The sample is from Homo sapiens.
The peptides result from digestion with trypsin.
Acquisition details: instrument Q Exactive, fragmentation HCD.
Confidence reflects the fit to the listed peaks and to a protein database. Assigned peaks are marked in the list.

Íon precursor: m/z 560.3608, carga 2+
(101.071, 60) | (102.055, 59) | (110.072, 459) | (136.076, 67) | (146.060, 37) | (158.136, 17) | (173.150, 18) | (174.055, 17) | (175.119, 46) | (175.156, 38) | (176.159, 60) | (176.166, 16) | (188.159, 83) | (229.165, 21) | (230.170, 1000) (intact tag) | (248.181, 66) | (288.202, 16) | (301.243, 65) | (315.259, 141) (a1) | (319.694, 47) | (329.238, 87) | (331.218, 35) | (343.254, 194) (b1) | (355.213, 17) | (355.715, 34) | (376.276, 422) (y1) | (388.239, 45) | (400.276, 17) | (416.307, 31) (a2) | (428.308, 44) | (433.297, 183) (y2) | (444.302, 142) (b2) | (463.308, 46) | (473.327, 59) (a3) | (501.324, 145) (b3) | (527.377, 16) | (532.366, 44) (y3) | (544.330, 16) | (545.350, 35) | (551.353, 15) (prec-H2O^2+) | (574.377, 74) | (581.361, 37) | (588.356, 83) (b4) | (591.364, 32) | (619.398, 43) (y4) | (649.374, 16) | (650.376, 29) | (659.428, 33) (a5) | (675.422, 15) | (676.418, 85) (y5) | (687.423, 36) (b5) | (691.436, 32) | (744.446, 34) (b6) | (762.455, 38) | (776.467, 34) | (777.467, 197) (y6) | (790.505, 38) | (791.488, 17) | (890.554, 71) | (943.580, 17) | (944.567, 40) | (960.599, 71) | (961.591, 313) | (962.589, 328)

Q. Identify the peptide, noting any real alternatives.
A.
1) [TMT6plex]-ITGSVGK[TMT6plex] [99%]